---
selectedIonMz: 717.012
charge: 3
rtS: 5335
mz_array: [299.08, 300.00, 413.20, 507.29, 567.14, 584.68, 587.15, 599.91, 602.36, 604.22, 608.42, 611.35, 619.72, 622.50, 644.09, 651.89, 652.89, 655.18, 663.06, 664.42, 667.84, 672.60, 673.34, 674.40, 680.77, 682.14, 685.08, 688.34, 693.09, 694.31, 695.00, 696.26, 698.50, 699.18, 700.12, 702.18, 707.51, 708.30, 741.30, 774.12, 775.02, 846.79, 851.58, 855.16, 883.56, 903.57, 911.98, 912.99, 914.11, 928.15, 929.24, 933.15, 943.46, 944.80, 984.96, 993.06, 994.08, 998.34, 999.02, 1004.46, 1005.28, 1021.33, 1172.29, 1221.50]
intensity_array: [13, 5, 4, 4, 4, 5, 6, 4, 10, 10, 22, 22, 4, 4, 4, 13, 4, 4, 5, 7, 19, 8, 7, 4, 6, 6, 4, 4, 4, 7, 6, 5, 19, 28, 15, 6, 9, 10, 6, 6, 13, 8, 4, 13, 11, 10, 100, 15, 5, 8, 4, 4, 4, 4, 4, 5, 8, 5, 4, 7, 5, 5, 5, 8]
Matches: {"YYNC[+57.0215]DVLPFMEIGSVAHK[+6.0201]": 0.99}
Modifications: carbamidomethylation on C4 and a heavy SILAC label on K18
Theoretical neutral mass: 2148.0116 Da
Explained intensity: 47%
Bonds covered: 8 of 17
What each peak is: 299.08 a(2)+ | 602.36 y(11)-H2O++ or y(16)-H2O+++ | 604.22 y(6)+ | 608.42 y(16)+++ | 611.35 y(11)++ | 667.84 y(12)++ | 699.18 b(5)-NH3+ or y(7)-H2O+ | 775.02 y(14)++ | 855.16 y(15)++ | 911.98 y(16)++ | 928.15 b(7)+ | 929.24 b(7)+ isotope | 999.02 b(17)++ | 1172.29 b(9)+ | 1221.50 y(11)+

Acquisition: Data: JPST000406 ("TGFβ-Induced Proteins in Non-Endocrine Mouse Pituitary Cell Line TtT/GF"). This sample is of Mus musculus origin. Experimental condition: strain: TtT/GF; material: cultured cells; silac mix: vehicle (light) and TGFβ (heavy); fraction: fraction 9. The protease here was trypsin. The measurements were made on LTQ Orbitrap. Expect fragment mass errors of up to 0.5 m/z.